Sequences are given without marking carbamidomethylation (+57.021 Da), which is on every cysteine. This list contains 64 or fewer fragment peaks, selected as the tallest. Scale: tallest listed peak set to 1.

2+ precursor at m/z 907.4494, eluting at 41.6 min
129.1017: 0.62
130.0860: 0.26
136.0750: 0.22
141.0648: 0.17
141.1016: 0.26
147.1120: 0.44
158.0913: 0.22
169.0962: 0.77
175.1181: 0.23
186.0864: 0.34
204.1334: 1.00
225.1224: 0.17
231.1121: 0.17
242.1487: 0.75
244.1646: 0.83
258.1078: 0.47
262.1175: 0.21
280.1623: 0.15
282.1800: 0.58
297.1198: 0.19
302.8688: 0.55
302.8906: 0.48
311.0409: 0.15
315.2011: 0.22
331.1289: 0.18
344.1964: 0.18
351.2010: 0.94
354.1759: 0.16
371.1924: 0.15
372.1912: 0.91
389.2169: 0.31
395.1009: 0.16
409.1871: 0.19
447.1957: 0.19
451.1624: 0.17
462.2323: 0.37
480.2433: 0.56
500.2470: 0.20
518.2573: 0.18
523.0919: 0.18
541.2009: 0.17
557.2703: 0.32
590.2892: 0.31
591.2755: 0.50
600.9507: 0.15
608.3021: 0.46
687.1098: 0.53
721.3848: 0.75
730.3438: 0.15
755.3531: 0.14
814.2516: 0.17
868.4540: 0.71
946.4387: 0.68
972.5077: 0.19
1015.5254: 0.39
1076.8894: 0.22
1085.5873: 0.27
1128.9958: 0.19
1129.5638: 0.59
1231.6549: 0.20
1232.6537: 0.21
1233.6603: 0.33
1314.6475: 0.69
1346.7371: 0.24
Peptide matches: {"(pyro)-QFLQGQNFFLQEFGK": 0.98}
Modified residues: cyclisation to pyroglutamate on the N-terminus | Calculated mass: 1812.8835 Da | Intensity explained: 62% | Stretches of unproven order: Q1-L3
Fragment ions: 147.1120 = y1, 204.1334 = y2, 351.2010 = y3, 480.2433 = y4, 608.3021 = y5, 721.3848 = y6, 868.4540 = y7, 1015.5254 = y8, 1129.5638 = y9, 1314.6475 = y11, 372.1912 = b3, 500.2470 = b4, 557.2703 = b5, 946.4387 = b8, 129.1017 = y1-H2O, 130.0860 = y1-NH3, 462.2323 = y4-H2O, 590.2892 = y5-H2O, 591.2755 = y5-NH3, 354.1759 = b3-H2O, 231.1121 = a2, 344.1964 = a3, 158.0913 = internal-QG-CO, 186.0864 = internal-QG, 242.1487 = internal-LQ, 258.1078 = internal-QE, 262.1175 = internal-NF, 371.1924 = internal-LQE, 389.2169 = internal-FLQ, 409.1871 = internal-NFF, 447.1957 = internal-GQNF, 518.2573 = internal-FLQE

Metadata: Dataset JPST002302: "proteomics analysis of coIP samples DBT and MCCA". The sample was prepared from Mus musculus. Sample details: genotype: wild type; treatment: anti-MCCA antibody pull-down. The peptides come from proteins digested with trypsin. Spectra were recorded on Q Exactive using HCD fragmentation.